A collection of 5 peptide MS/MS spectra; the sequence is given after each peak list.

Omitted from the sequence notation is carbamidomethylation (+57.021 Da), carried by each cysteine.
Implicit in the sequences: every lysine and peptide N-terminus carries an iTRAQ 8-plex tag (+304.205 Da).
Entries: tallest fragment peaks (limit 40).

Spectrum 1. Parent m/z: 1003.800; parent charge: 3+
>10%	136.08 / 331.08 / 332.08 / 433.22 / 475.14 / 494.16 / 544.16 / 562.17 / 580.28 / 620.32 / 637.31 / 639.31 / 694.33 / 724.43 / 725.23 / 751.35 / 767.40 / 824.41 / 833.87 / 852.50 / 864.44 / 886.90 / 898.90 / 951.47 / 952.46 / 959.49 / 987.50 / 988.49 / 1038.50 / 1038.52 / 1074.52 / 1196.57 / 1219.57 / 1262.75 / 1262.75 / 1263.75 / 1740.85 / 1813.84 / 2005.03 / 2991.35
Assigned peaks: 433.22 [y5], 580.28 [y6 +F], 637.31 [y7 +G], 694.33 [y8 +G], 751.35 [y9 +G], 864.44 [y10 +L], 951.47 [y11 +S], 1038.50 [y12 +S], 1196.57 [y14 +SA], 886.90 [y22++], 620.32 [b5], 767.40 [b6 +F], 824.41 [b7 +G], 987.50 [b8 +Y], 1074.52 [b9 +S], 1813.84 [b18], 1219.57 [b10-H2O], 959.49 [a8], 136.08 [imm(Y)]
Top candidate: GGGGSFGYSYGGGSGGGFSASSLGGGFGGGSR 90%
Bond coverage: 15 of 31
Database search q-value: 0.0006
Taxon: Homo sapiens
Neutral mass: 3008.378 Da

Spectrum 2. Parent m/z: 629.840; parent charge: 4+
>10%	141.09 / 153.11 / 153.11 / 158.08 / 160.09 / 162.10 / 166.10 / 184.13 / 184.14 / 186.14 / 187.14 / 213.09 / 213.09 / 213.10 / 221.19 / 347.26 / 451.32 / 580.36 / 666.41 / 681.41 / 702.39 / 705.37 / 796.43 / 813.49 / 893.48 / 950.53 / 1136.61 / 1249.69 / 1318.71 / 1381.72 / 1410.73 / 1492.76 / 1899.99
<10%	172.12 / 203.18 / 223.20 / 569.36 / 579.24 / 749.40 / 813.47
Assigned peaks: 451.32 [y1 +K], 580.36 [y2 +E], 681.41 [y3 +T], 796.43 [y4 +D], 893.48 [y5 +P], 666.41 [b3 +LFT], 813.49 [b4 +F], 950.53 [b5 +H], 1136.61 [b7 +AD], 1249.69 [b8 +I], 705.37 [b9++ +C], 1492.76 [b10-H2O]
Top candidate: LFTFHADICTLPDTEK 99%
Bond coverage: 11 of 15
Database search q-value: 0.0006
Taxon: Bos taurus
Neutral mass: 2515.331 Da

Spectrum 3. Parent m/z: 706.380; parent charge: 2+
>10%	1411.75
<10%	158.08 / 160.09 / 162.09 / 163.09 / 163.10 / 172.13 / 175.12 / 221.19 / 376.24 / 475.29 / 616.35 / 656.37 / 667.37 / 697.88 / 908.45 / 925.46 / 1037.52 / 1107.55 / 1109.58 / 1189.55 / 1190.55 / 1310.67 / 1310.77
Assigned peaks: 175.12 [y1 +R], 616.35 [y5], 908.45 [y7 +YE], 376.24 [b1 +A], 667.37 [b3 +QY], 925.46 [b5 +EE], 1109.58 [b7 +IA], 697.88 [precursor-NH3++], 1411.75 [precursor]
Top candidate: AQYEEIAQR 90%
Bond coverage: 7 of 8
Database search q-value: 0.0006
Neutral mass: 1410.745 Da

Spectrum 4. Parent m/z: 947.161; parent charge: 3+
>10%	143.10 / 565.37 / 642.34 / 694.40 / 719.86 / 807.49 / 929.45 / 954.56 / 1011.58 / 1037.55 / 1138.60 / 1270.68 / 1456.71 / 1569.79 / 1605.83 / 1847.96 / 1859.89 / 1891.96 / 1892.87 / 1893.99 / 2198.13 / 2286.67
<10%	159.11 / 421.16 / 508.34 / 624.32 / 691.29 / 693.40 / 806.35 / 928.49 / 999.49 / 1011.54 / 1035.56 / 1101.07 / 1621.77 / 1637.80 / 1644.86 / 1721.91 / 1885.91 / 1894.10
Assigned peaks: 508.34 [y2 +GK], 565.37 [y3 +G], 694.40 [y4 +E], 807.49 [y5 +L], 954.56 [y6 +F], 1011.58 [y7 +G], 1270.68 [y9 +CV], 1644.86 [y12 +NM[Oxidation]I], 2198.13 [y18], 642.34 [b3 +SSY], 1037.55 [b7], 1138.60 [b8 +T], 1456.71 [b11 +GNM[Oxidation]], 1569.79 [b12 +I], 1885.91 [b15 +CVG], 624.32 [b3-H2O], 421.16 [int M[Oxidation]IC]
Top candidate: SSYPGQITGNM[Oxidation]ICVGFLEGGK 99%
Bond coverage: 12 of 20
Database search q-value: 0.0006
Taxon: Sus scrofa
Neutral mass: 2838.461 Da

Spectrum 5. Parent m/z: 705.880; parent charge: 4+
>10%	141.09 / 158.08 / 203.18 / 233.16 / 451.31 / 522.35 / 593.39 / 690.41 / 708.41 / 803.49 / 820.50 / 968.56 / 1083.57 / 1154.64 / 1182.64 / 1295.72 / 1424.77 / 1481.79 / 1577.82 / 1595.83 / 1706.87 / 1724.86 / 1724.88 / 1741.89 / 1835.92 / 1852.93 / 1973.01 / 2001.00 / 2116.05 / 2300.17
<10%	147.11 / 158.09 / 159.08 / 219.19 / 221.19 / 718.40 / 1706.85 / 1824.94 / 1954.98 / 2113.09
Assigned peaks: 451.31 [y1 +K], 522.35 [y2 +A], 593.39 [y3 +A], 820.50 [y5 +IN], 968.56 [b6], 1083.57 [b7 +D], 1182.64 [b8 +V], 1295.72 [b9 +L], 1424.77 [b10 +E], 1481.79 [b11 +G], 1595.83 [b12 +N], 1724.88 [b13 +E], 1852.93 [b14 +Q], 2113.09 [b16 +FI], 690.41 [y4-NH3], 803.49 [y5-NH3], 1577.82 [b12-H2O], 1706.87 [b13-H2O], 1835.92 [b14-NH3], 1154.64 [a8], 1824.94 [a14]
Top candidate: LGEHNIDVLEGNEQFINAAK selected as M+1 90%
Bond coverage: 14 of 19
Neutral mass: 2819.491 Da (M+1 peak)

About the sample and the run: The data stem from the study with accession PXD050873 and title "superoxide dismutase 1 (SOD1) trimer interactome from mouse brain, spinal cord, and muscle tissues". The specimen is from Mus musculus. Enzymatic digestion was performed using trypsin. Acquired on 5800 TOF/TOF.